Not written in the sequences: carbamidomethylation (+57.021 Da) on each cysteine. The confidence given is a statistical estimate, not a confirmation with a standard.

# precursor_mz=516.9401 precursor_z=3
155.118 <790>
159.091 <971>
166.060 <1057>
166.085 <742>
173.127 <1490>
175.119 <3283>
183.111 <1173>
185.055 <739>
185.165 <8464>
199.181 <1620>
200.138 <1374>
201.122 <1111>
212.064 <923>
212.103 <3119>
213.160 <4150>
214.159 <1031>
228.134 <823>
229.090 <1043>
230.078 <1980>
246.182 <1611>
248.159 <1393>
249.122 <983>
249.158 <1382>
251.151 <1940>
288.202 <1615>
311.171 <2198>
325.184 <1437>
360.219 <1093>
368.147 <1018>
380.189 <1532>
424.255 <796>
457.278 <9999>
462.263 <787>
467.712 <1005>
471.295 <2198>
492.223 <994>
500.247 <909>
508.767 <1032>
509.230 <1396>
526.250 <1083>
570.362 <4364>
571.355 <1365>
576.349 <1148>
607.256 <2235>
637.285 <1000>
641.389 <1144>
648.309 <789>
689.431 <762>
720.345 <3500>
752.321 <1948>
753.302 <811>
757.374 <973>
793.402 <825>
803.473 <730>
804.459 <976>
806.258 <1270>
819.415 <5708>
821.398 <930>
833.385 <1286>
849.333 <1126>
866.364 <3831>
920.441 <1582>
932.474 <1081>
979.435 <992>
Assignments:
  246.182 y2
  360.219 y3
  457.278 y4
  570.362 y5
  251.151 b2
  380.189 b3
  509.230 b4
  637.285 b5
  752.321 b6
  866.364 b7
  979.435 b8
  368.147 b6-NH3 2+
  849.333 b7-NH3
  311.171 int PNV
  325.184 int LPN
  424.255 int LPNV
Peptide matches:
#1 IHEEQDNILPNVK - 0.99
Modified residues: none; Calculated mass: 1547.7944 Da; Backbone bonds with an ion: 10 of 12; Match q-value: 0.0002; Neutral mass: 1547.798 Da; Order taken from the database: I1-H2, V12-K13

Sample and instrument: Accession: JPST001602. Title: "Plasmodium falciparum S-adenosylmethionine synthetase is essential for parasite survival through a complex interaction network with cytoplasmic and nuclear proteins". Conditions of this sample: organism: Plasmodium falciparum; strain: NF54; extract: streptavidin pull-down of biotinylated proteins; method: nanoLC-MS/MS Orbitrap Exploris 480 DDA positive mode. Protease used: trypsin. The peptide ions were fragmented by HCD.